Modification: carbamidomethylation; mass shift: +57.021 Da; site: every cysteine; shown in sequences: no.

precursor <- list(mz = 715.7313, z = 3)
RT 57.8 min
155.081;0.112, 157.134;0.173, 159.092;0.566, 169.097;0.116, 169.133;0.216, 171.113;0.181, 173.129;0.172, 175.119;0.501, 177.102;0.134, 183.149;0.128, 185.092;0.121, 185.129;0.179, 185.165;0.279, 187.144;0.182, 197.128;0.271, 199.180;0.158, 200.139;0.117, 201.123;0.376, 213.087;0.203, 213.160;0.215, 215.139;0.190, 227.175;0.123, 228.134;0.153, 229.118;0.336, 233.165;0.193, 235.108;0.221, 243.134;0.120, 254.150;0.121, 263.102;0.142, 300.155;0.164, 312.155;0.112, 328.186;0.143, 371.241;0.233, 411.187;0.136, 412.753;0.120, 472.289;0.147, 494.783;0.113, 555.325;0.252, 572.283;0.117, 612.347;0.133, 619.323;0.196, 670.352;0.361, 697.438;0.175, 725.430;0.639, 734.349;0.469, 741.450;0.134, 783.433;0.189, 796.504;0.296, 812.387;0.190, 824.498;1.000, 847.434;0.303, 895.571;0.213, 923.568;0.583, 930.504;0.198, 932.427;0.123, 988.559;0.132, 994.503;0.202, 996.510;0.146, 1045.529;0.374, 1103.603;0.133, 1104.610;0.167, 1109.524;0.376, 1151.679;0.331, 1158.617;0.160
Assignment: LRDLGGLVVIDFIDM(ox)TPVR - confident, 99%
Formula: C96H161N25O28S
Calculated mass: 2144.1664 Da
Matched intensity: 53%
Cleavages seen: 13 of 18
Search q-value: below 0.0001
Protein match: Ribonuclease E (rne, B6EIZ2)
Organism: Aliivibrio salmonicida
Neutral mass: 2144.172 Da
Order taken from the database: L1-G5, P17-V18
Explained peaks:
175.119: y1
228.134: y4-17^2
328.186: internal VID
371.241: y3
412.753: b8^2
472.289: y4
555.325: b5
612.347: b6
619.323: y5
670.352: y6-64
697.438: a7
725.430: b7
734.349: y6
783.433: y7-64
796.504: a8
824.498: b8
847.434: y7
895.571: a9
923.568: b9
930.504: y8-64
994.503: y8
1045.529: y9-64
1109.524: y9
1151.679: b11
1158.617: y10-64

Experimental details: The biological material was derived from Aliivibrio salmonicida LFI1238. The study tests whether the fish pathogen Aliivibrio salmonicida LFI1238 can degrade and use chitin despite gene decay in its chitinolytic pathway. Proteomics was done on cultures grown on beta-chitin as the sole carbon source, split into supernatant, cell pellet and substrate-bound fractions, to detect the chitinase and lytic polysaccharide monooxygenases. Cultures in minimal medium with 1% beta-chitin harvested at mid-exponential phase; supernatant, pellet and chitin-bound fractions; BugBuster lysis, TCA precipitation, short SDS-gel cleanup, in-gel trypsin digestion, C18 ZipTip; label-free LC-MS/MS on Q Exactive. Conditions of this sample: strain: LFI1238; medium: minimal medium with 1% beta-chitin as sole carbon source; time: mid-exponential phase. Enzyme: trypsin. The instrument in this experiment was Q Exactive; ions were fragmented by HCD.